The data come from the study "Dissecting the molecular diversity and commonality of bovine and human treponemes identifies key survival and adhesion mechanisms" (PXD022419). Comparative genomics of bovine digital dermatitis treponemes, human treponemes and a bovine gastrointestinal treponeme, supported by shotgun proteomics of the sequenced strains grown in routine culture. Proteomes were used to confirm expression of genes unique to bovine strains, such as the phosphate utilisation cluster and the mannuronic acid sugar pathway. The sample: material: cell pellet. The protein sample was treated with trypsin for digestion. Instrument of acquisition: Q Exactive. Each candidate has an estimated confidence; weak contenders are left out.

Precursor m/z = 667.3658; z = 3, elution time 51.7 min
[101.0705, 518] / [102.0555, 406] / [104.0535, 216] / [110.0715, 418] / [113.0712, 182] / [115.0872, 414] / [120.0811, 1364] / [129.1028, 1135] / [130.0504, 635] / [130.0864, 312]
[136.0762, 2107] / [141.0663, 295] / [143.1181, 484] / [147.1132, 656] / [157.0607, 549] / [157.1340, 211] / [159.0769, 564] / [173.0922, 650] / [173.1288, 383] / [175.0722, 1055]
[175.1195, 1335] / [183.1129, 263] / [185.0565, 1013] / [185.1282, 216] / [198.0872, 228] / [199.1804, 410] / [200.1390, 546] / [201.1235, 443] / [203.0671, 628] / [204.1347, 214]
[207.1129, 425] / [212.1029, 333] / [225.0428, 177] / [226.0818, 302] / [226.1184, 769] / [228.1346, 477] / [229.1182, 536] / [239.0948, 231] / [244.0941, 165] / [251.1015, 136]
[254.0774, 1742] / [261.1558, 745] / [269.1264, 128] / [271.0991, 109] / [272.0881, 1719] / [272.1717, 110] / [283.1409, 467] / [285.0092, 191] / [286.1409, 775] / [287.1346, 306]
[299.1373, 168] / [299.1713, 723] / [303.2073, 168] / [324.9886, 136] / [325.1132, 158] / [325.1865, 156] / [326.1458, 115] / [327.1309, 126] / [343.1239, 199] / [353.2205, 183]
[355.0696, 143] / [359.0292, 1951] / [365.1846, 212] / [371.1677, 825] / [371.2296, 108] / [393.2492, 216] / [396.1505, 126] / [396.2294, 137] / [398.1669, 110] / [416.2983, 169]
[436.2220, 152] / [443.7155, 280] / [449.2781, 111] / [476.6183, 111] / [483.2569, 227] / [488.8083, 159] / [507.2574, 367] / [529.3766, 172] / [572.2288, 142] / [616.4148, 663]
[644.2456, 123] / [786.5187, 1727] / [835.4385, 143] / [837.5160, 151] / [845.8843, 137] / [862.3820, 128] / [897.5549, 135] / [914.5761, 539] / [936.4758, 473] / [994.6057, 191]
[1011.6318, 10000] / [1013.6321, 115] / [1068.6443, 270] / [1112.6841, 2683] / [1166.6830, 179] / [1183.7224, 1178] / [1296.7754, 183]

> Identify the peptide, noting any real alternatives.
DSSAGTANLATPQGLSLLKR
Chance of being right: 0.99

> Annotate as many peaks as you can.
immonium Q at 101.0705, int SA-H2O at 141.0663, int LA-CO at 157.1340, int SA at 159.0769, int TA at 173.0922, int LS-CO at 173.1288, a(2) at 175.0722, y(1) at 175.1195, int LS-H2O at 183.1129, b(2)-H2O at 185.0565, int LA at 185.1282, y(3)-NH3^2+ at 200.1390, int LS at 201.1235, b(2) at 203.0671, int PQ at 226.1184, int NL at 228.1346, int TAN-H2O at 269.1264, b(3)-H2O at 272.0881, int PQG at 283.1409, int TAN at 287.1346, int ANL at 299.1713, b(4)-H2O at 343.1239, int GLSL at 371.2296, y(3) at 416.2983, y(8)-NH3^2+ at 449.2781, int PQGLS at 483.2569, y(4) at 529.3766, b(7)-H2O at 572.2288, y(5) at 616.4148, y(7) at 786.5187, y(8)-NH3 at 897.5549, y(8) at 914.5761, y(9)-NH3 at 994.6057, y(9) at 1011.6318, y(10) at 1112.6841, y(11)-NH3 at 1166.6830, y(11) at 1183.7224, y(12) at 1296.7754
Probably mixed in: LDGLTNTIAASMK, 2+, precursor 667.86. Ions: y(1) at 147.1132, b(2) at 229.1182, b(3) at 286.1409, y(3) at 365.1846, y(4) at 436.2220, y(5) at 507.2574, y(8) at 835.4385